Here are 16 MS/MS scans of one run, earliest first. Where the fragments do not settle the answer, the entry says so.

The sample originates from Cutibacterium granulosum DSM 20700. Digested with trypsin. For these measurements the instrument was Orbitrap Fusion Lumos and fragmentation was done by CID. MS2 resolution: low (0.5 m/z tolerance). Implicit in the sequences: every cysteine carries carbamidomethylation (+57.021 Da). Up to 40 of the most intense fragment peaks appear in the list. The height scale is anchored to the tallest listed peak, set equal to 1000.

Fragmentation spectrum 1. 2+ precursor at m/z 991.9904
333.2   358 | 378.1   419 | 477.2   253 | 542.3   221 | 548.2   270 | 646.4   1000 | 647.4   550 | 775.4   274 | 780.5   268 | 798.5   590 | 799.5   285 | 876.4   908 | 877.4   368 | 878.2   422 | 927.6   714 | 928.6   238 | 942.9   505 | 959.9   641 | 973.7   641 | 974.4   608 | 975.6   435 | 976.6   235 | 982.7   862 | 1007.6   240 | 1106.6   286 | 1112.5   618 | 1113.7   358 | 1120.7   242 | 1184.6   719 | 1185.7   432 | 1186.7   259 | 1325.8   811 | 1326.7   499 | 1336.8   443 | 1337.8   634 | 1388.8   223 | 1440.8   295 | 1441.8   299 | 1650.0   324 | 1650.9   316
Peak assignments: none made
Peptide: not identified

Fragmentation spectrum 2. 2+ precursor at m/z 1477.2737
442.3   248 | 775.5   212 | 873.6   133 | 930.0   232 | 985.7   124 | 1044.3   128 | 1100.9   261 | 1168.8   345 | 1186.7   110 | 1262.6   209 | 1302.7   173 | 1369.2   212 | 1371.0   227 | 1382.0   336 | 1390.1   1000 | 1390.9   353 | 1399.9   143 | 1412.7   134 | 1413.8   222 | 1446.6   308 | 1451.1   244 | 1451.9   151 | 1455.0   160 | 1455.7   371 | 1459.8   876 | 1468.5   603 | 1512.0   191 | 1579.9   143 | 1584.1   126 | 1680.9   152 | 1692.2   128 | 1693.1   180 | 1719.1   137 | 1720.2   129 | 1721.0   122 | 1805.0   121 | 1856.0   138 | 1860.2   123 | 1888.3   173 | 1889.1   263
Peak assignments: y12 at 1512.0, b4 at 442.3, b7 at 775.5, b9 at 985.7, b13 at 1371.0, b16 at 1692.2, b17 at 1805.0, b11-NH3 at 1168.8, b18-H2O at 1888.3, b18-NH3 at 1889.1, b25 2+ or y25-H2O 2+ at 1390.1
Peptide: RGVEVPHPLISANAHIITPYHQTMDR as its M+1 isotope
Match confidence: medium
Competing matches: RGVEVPHPLISANAHIITPYHQ[Deamidated]TMDR - very low

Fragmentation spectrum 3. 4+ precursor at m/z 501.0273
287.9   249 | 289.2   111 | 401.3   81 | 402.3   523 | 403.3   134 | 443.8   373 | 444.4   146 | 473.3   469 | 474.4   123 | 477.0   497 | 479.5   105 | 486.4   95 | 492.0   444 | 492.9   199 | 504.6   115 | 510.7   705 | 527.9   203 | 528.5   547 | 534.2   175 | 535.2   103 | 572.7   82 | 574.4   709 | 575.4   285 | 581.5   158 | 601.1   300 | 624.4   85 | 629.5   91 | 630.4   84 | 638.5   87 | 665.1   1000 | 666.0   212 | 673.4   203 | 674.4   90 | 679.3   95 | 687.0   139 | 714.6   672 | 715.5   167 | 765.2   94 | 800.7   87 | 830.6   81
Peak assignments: y2 at 289.2, y3 at 402.3, y4 at 473.3, y5 at 574.4, y5 2+ at 287.9, y6 at 673.4, b4 at 486.4, b10 2+ at 601.1, b11 2+ at 665.1, b11 3+ at 443.8, b12 2+ at 714.6, b12 3+ at 477.0, b13 2+ at 765.2, b13 3+ at 510.7, b14 2+ at 800.7, y7 2+ or b10 3+ at 401.3, y3 13C at 403.3, y4 13C at 474.4, y5 13C at 575.4, y6 13C at 674.4
Peptide: IKEN[Deamidated]LDKNLMQVTALNR
Match confidence: low
Competing matches: IKENLDKN[Deamidated]LMQVTALNR - very low

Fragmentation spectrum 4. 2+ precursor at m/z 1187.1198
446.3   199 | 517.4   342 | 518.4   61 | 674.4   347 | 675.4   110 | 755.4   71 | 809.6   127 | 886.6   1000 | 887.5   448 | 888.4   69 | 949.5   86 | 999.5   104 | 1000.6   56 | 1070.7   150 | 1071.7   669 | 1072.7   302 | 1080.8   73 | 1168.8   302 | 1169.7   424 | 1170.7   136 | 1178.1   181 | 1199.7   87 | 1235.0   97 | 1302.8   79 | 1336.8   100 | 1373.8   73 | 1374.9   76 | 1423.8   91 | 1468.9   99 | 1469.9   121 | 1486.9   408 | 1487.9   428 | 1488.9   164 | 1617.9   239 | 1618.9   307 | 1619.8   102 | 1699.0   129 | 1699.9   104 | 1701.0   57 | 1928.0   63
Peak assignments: y4 at 446.3, y6 at 674.4, y8 at 886.6, y9 at 999.5, y10 at 1070.7, y11 at 1199.7, y12 at 1336.8, y13 at 1423.8, y15 at 1617.9, y15 2+ at 809.6, y21 2+ at 1080.8, b8 at 755.4, b10 at 949.5, b13 at 1302.8, b14 at 1373.8, b15 at 1486.9, b17 at 1699.0, y21-H2O 2+ at 1071.7, b15-H2O at 1468.9, b15-NH3 at 1469.9, y6 13C at 675.4, y8 13C at 887.5, y9 13C at 1000.6, b14 13C at 1374.9, b15 13C at 1487.9, b17 13C at 1699.9
Peptide: IVVIGTGN[Deamidated]GHSHEAIPDLDVTAR as its M+1 isotope
Match confidence: fairly high

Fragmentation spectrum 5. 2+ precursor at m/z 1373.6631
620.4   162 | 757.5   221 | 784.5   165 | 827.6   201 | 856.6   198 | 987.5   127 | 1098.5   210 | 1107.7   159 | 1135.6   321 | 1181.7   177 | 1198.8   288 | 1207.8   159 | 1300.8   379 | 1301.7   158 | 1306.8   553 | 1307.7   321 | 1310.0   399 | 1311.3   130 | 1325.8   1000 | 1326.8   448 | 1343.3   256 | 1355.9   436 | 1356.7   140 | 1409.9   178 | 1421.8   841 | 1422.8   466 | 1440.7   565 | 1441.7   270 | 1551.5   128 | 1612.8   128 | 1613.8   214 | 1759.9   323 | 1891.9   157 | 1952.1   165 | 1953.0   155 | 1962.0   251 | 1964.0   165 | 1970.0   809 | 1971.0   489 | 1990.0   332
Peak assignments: y5 at 620.4, y6 at 757.5, y7 at 856.6, y10 at 1181.7, y12 at 1325.8, y13 at 1440.7, y15 at 1612.8, y16 at 1759.9, y18 at 1970.0, b12 at 1306.8, b13 at 1421.8, b19 at 1990.0, b23 2+ at 1207.8, b24 2+ at 1300.8, y18-H2O at 1952.1, a19 at 1962.0, b21 2+ or y9-NH3 at 1107.7, b12 13C at 1307.7, y12 13C at 1326.8, b13 13C at 1422.8, y13 13C at 1441.7, y18 13C at 1971.0
Peptide: TATFMPKPIFGDN[Deamidated]GSGMHVHSSLWK
Match confidence: high

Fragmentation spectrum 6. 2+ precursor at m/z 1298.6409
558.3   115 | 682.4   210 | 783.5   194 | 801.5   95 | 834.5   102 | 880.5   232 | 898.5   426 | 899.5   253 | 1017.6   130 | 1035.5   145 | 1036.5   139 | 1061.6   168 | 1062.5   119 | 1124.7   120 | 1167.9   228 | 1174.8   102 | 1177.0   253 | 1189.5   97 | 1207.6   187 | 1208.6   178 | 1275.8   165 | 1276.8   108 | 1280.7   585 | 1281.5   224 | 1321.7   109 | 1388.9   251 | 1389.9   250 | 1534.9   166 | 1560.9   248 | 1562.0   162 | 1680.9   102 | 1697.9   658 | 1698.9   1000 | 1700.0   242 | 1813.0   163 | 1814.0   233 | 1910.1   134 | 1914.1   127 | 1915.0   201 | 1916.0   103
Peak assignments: y5 at 558.3, y7 at 834.5, y9 at 1061.6, y10 at 1174.8, y11 at 1275.8, y12 at 1388.9, y14 at 1560.9, y15 at 1697.9, y16 at 1813.0, y17 at 1914.1, b7 at 682.4, b8 at 783.5, b9 at 898.5, b10 at 1035.5, b12 at 1207.6, b15 at 1534.9, y15-NH3 at 1680.9, b9-H2O at 880.5, b10-H2O at 1017.6, b12-H2O at 1189.5, b9 13C at 899.5, y9 13C at 1062.5, b12 13C at 1208.6, y11 13C at 1276.8, y12 13C at 1389.9, y14 13C at 1562.0
Peptide: ASTATLHTN[Deamidated]HGDITLNLFEDQAPK as its M+1 isotope
Match confidence: fairly high

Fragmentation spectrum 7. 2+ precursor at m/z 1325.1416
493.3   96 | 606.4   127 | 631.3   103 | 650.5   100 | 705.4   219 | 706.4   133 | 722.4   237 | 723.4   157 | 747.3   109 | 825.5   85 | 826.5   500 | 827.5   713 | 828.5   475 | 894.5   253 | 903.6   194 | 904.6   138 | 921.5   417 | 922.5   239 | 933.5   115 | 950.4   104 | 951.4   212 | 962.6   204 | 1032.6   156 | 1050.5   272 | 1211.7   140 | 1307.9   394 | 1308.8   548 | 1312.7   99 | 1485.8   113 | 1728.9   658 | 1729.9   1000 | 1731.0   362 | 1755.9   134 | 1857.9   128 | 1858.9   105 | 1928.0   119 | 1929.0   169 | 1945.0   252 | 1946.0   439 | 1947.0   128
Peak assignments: y6 at 722.4, y8 at 894.5, y11 at 1211.7, y12 at 1312.7, y16 at 1728.9, y17 at 1857.9, y18 at 1945.0, b4 at 493.3, b5 at 606.4, b8 at 921.5, b16 at 1755.9, b18 at 1928.0, b8-H2O at 903.6, b6 or y6-NH3 at 705.4, b8 13C at 922.5, y17 13C at 1858.9, b18 13C at 1929.0
Peptide: VHQQIVSEPFATTGMEGN[Deamidated]YDVVAR
Match confidence: fairly high

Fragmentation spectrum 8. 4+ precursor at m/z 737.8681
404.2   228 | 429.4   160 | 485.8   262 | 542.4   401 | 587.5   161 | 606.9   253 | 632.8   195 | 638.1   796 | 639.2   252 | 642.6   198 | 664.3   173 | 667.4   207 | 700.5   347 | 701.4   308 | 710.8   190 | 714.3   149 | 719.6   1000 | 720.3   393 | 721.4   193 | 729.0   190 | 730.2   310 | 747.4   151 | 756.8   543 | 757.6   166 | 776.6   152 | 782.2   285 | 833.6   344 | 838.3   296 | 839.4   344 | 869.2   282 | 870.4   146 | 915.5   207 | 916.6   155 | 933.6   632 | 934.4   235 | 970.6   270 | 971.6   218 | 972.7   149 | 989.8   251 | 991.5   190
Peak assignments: y15 2+ at 833.6, y17 2+ at 933.6, y18 2+ at 989.8, b7 at 667.4, b9 at 839.4, b10 at 970.6, b10 2+ at 485.8, b11 2+ at 542.4, b12 2+ at 606.9, b13 2+ at 642.6, b15 2+ at 756.8, b16 2+ at 838.3, b15-H2O 2+ at 747.4
Peptide: RLGVIGAN[Deamidated]GMIEADIYGNVNSTHVM[Oxidation]GSR
Match confidence: fairly high

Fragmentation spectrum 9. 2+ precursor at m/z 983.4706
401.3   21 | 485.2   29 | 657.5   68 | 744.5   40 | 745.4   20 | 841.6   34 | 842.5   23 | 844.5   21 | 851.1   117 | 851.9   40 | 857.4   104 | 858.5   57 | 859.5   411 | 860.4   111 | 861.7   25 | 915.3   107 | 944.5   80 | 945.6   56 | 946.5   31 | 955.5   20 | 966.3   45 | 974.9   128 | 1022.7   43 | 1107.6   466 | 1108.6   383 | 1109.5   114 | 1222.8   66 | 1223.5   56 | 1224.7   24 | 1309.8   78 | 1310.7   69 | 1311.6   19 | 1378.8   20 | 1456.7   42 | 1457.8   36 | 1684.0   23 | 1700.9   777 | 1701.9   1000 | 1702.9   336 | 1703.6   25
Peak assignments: y3 at 485.2, y6 at 857.4, y7 at 944.5, y8 at 1107.6, y9 at 1222.8, y10 at 1309.8, y11 at 1456.7, y13 at 1700.9, y13 2+ at 851.1, y14 2+ at 915.3, b5 at 657.5, b6 at 744.5, b7 at 859.5, b8 at 1022.7, y13-NH3 at 1684.0, b7-H2O at 841.6, parent-H2O 2+ at 974.9, b6 13C at 745.4, y6 13C at 858.5, b7 13C at 860.4, y7 13C at 945.6, y8 13C at 1108.6, y10 13C at 1310.7, y11 13C at 1457.8, y13 13C at 1701.9
Peptide: HKPFFSN[Deamidated]YSPQFYFR
Match confidence: high

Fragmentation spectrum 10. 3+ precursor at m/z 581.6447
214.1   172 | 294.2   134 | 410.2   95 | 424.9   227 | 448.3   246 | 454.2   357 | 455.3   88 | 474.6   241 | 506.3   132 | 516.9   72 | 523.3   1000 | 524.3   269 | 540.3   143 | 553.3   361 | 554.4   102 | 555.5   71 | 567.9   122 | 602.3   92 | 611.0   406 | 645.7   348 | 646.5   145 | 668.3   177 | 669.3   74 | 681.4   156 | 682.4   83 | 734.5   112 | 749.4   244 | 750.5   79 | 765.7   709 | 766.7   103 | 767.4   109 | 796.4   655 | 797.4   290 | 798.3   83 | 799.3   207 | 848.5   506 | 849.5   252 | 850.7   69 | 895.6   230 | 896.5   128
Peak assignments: y2 at 294.2, y3 at 454.2, y4 at 553.3, y5 at 681.4, y6 at 796.4, y7 at 895.6, y7 2+ at 448.3, y10 2+ at 611.0, y13 2+ at 765.7, b2 at 214.1, b4 at 410.2, b5 at 523.3, b7 at 749.4, b8 at 848.5, b8 2+ at 424.9, b9 2+ at 474.6, b12 2+ at 645.7, b5-NH3 at 506.3, y3 13C at 455.3, b5 13C at 524.3, y4 13C at 554.4, y5 13C at 682.4, b7 13C at 750.5, y6 13C at 797.4, b8 13C at 849.5, y7 13C at 896.5
Peptide: VNPVIPEVVN[Deamidated]QVCFK
Match confidence: medium
Competing matches: VNPVIPEVVNQ[Deamidated]VCFK - very low

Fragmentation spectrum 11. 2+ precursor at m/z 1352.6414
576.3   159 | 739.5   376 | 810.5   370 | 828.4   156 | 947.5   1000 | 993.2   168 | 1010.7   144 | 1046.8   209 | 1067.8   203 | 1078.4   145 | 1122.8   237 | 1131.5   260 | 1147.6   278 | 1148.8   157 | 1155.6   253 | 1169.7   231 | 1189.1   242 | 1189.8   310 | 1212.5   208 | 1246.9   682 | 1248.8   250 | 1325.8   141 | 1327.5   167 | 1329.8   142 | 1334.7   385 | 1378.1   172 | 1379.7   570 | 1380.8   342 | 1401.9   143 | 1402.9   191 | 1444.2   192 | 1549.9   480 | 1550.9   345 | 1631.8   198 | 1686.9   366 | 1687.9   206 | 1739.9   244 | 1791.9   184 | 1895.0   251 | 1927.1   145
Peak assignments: y5 at 576.3, y6 at 739.5, y7 at 810.5, y8 at 947.5, y10 at 1147.6, y11 at 1248.8, y12 at 1379.7, y14 at 1549.9, y15 at 1686.9, y20 2+ at 1131.5, y21 2+ at 1189.1, y22 2+ at 1246.9, b10 at 1155.6, b12 at 1325.8, b17 at 1895.0, y20-H2O 2+ at 1122.8, b16-H2O at 1739.9, y10 13C at 1148.8, y12 13C at 1380.8, y14 13C at 1550.9, y15 13C at 1687.9
Peptide: VLN[Deamidated]DEFGIEHGIMTTVHAYTGDQR
Match confidence: fairly high

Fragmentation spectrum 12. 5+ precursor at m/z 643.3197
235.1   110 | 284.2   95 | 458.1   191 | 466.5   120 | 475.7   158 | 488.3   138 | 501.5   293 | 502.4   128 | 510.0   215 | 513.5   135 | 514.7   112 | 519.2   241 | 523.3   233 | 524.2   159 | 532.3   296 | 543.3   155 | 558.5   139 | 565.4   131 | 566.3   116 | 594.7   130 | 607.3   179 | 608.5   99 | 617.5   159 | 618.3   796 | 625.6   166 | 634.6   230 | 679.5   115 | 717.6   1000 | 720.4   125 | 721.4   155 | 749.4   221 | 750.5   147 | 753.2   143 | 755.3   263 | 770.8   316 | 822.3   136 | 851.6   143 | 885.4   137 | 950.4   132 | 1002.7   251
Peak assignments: y21 3+ at 755.3, b4 at 519.2, b5 at 618.3, b6 at 749.4, b8 at 950.4, b8 2+ at 475.7, b11 2+ at 617.5, a6 at 721.4, b13 2+ or y20 3+ at 717.6
Peptide: CRDSVMNSIGIVTYLNDVIGHHN[Deamidated]GDLVGR
Match confidence: very low
Competing matches: CRDSVMNSIGIVTYLN[Deamidated]DVIGHHNGDLVGR - very low

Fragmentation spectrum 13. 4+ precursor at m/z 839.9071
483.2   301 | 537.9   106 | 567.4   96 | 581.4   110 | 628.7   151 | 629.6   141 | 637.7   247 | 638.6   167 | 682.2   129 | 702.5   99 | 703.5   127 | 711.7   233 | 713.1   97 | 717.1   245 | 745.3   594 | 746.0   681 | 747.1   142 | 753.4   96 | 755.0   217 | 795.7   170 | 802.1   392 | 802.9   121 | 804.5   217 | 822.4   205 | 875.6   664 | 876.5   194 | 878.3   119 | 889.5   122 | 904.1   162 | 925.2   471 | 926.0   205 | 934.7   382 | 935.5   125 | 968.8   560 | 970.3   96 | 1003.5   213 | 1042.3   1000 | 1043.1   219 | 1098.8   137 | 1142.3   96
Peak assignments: y5 at 567.4, y6 at 682.2, y12 2+ at 717.1, y13 2+ at 745.3, y14 2+ at 802.1, y15 2+ at 875.6, y16 2+ at 925.2, y17 2+ at 968.8, y18 2+ at 1042.3, y20 2+ at 1142.3, b7 at 703.5, b10 at 1003.5, b11 2+ at 537.9, b12 2+ at 581.4, b13 2+ at 637.7, b14 2+ at 711.7, b15 2+ at 755.0, b16 2+ at 804.5, b17 2+ at 878.3, b18 2+ at 934.7, y19 2+ or b21-H2O 2+ at 1098.8
Peptide: AGVPHQINN[Deamidated]AASLFSVFLGCEQPVHDYEGAK
Match confidence: low
Competing matches: AGVPHQIN[Deamidated]NAASLFSVFLGCEQPVHDYEGAK - very low; AGVPHQ[Deamidated]INNAASLFSVFLGCEQPVHDYEGAK - very low

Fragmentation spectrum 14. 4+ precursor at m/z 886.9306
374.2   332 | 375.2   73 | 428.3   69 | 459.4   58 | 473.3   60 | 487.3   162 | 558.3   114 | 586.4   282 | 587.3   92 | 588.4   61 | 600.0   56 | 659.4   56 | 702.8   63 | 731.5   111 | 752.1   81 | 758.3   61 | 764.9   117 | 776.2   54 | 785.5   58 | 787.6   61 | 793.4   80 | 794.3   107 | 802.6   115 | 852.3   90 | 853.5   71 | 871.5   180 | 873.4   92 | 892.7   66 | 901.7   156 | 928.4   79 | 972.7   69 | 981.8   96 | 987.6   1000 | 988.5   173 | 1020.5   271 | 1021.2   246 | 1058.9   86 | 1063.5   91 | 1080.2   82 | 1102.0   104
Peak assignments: y6 at 731.5, y8 at 873.4, y29 3+ at 1020.5, b3 at 374.2, b4 at 487.3, b5 at 586.4, b7 at 758.3, b8 at 871.5, b17 2+ at 928.4, y7-NH3 at 785.5, b3 13C at 375.2, b5 13C at 587.3
Peptide: LEMLVN[Deamidated]GLPDFGTDVHDVNYAGIAEAAGFHSQR
Match confidence: medium
Competing matches: LEMLVNGLPDFGTDVHDVNYAGIAEAAGFHSQR as its M+1 isotope - very low

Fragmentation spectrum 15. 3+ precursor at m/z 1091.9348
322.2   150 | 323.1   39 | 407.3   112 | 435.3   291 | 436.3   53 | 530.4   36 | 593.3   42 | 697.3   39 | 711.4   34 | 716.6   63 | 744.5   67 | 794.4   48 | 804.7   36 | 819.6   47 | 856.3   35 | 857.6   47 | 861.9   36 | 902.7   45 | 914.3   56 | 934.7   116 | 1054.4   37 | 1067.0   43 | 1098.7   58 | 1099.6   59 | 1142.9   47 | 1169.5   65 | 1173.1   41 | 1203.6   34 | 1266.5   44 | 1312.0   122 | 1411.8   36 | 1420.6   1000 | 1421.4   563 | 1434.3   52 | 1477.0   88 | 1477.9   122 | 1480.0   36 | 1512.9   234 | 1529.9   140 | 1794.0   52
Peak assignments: y5 at 593.3, y7 at 819.6, y11 at 1203.6, y14 2+ at 804.7, y15 2+ at 861.9, y26 2+ at 1420.6, y27 2+ at 1477.0, y29 3+ at 1054.4, b3 at 322.2, b4 at 435.3, b7 at 744.5, b8 at 857.6, b10 at 1098.7, a4 at 407.3, b4 13C at 436.3
Peptide: LHAIPVLLQLPVGAEDKFEGVIDLIEMN[Deamidated]AK
Match confidence: medium

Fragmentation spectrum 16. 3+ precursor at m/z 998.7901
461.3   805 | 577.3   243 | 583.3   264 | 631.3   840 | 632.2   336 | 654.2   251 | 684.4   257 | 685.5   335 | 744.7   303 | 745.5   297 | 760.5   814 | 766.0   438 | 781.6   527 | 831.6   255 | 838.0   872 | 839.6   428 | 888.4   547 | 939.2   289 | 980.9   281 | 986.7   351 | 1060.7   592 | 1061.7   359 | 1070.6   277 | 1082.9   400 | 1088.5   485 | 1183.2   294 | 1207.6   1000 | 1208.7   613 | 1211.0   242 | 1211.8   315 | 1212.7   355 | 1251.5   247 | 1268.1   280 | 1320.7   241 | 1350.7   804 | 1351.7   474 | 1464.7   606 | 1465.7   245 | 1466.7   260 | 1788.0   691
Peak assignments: y4 at 461.3, y6 at 631.3, y7 at 760.5, y8 at 831.6, y9 at 888.4, y11 at 1060.7, y12 at 1207.6, y13 at 1320.7, y15 2+ at 766.0, b10 at 1088.5, b11 at 1251.5, b12 at 1350.7, b13 at 1464.7, b14 2+ at 781.6, b15 2+ at 838.0, b16 at 1788.0, b20 2+ at 1082.9, b23 2+ at 1211.0, b10-H2O at 1070.6, y6 13C at 632.2, y11 13C at 1061.7, y12 13C at 1208.7, b12 13C at 1351.7, b13 13C at 1465.7
Peptide: N[Deamidated]GFMNYDSASYVNPLIFGDGAEGITNAR
Match confidence: medium
Competing matches: NGFMN[Deamidated]YDSASYVNPLIFGDGAEGITNAR - very low